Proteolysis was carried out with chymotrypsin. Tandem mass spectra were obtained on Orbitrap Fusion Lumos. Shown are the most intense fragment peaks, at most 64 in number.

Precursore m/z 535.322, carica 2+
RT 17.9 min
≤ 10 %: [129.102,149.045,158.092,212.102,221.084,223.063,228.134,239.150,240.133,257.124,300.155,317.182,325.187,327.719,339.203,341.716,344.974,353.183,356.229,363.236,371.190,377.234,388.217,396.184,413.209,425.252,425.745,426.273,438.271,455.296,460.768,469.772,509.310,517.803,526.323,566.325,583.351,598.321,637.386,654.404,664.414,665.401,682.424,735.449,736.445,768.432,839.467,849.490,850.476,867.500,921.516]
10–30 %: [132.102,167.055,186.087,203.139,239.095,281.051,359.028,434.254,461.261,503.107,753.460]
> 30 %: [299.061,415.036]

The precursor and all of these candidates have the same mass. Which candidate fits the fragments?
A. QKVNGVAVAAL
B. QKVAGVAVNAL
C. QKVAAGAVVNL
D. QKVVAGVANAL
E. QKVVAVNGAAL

D - QKVVAGVANAL.

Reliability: secure, 99%
Fragment assignments:
132.102 → y1
158.092 → int. AN-CO
186.087 → int. AN
203.139 → y2
228.134 → int. VAG
239.150 → b2-H2O
240.133 → b2-NH3
257.124 → int. ANA
300.155 → y3-NH3
317.182 → y3
339.203 → b3-NH3
341.716 → b7^2
356.229 → b3
371.190 → y4-NH3
377.234 → b8^2
388.217 → y4
425.252 → b9-H2O^2
425.745 → b9-NH3^2
434.254 → b9^2
438.271 → b4-NH3
455.296 → b4
460.768 → b10-H2O^2
461.261 → b10-NH3^2
469.772 → b10^2
509.310 → b5-NH3
566.325 → b6-NH3
583.351 → b6
598.321 → y7-NH3
664.414 → b7-H2O
665.401 → b7-NH3
682.424 → b7
735.449 → b8-H2O
753.460 → b8
849.490 → b9-H2O
850.476 → b9-NH3
867.500 → b9
921.516 → b10-NH3